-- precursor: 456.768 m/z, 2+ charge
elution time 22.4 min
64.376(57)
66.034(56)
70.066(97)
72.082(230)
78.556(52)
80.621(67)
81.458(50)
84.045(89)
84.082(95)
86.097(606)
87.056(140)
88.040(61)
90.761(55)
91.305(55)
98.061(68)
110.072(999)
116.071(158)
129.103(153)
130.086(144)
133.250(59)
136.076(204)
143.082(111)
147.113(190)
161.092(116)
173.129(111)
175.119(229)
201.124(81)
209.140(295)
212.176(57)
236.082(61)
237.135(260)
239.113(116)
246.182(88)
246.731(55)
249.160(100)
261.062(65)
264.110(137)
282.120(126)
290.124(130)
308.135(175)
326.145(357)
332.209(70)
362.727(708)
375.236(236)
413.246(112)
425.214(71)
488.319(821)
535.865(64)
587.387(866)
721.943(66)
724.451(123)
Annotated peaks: 175.119 -> y1 +R, 375.236 -> y3 +SL, 488.319 -> y4 +L, 587.387 -> y5 +V, 724.451 -> y6 +H, 362.727 -> y6(2+), 413.246 -> y7(2+) +T, 326.145 -> b3 +STH, 425.214 -> b4 +V, 308.135 -> b3-H2O, 161.092 -> a2, 173.129 -> LS-CO internal, 201.124 -> LS internal, 209.140 -> HV-CO internal, 237.135 -> HV internal, 239.113 -> TH internal, 72.082 -> Imm-V, 86.097 -> Imm-L/I, 110.072 -> Imm-H
Peptide: STHVLSLR (confidence 99%)
Modified residues: none | Calculated mass: 911.5189 Da | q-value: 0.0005 | Precursor neutral mass: 911.521 Da | Peptide ends: one end was not made by the enzyme | Order taken from the database: S6-L7

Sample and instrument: Cleaved with trypsin. The peptide ions were fragmented by HCD.